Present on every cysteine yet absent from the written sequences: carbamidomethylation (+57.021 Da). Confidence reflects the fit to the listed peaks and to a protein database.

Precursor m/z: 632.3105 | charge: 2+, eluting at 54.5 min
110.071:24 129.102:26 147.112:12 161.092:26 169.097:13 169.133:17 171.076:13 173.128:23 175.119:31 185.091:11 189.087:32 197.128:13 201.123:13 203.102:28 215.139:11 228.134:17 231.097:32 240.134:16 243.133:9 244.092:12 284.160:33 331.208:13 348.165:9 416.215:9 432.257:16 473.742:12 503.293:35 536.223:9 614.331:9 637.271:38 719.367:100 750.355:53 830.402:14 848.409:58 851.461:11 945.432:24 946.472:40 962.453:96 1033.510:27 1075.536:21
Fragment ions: 161.092 [a2]; 171.076 [b2-H2O]; 173.128 [int SL-CO]; 175.119 [y1]; 189.087 [b2]; 201.123 [int SL]; 228.134 [int LN]; 244.092 [int NE]; 284.160 [b3-H2O]; 331.208 [y3]; 416.215 [b4]; 432.257 [y4]; 503.293 [y5]; 614.331 [y6-H2O]; 719.367 [y7]; 830.402 [y8-H2O]; 848.409 [y8]; 945.432 [y9-NH3]; 962.453 [y9]; 1075.536 [y10]
Putative peptide: TSLNESEATGVR
Est. probability: 99%
Modified residues: none
Chemical formula: C50H86N16O22
Calculated monoisotopic mass: 1262.6103 Da
Precursor error: -3.0 ppm
Share of listed intensity explained: 59%
Bonds covered: 8 of 11
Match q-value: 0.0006

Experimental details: Origin (species): Mus musculus. The digest was prepared with trypsin. Setup: Orbitrap Exploris 480, HCD.